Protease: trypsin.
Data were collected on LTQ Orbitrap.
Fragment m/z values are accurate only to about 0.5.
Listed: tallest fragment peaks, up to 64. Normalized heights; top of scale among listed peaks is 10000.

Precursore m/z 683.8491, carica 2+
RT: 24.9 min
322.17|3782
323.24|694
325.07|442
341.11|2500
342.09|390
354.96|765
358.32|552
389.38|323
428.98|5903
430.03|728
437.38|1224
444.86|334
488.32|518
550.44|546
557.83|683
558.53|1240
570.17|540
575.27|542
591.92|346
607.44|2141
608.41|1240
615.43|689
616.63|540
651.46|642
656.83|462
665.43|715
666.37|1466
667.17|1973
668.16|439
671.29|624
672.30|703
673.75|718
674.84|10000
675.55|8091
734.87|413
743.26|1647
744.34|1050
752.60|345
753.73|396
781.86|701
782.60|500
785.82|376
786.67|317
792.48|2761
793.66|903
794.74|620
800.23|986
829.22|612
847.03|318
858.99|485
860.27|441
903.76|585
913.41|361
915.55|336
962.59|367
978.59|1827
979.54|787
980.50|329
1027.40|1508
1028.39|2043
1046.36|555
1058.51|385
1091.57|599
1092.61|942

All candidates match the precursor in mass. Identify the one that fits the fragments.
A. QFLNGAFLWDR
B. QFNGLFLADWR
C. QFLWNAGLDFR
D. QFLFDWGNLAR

Answer: C
b and y ions matched: 3 for A, 1 for B, 9 for C and 5 for D.

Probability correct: 0.99
Marked peaks: 674.84: prec-H2O^2+, 322.17: y2, 792.48: y7, 607.44: y5, 978.59: y8, 437.38: y3, 793.66: y7 isotope, 979.54: y8 isotope, 1091.57: y9, 550.44: y4, 389.38: b3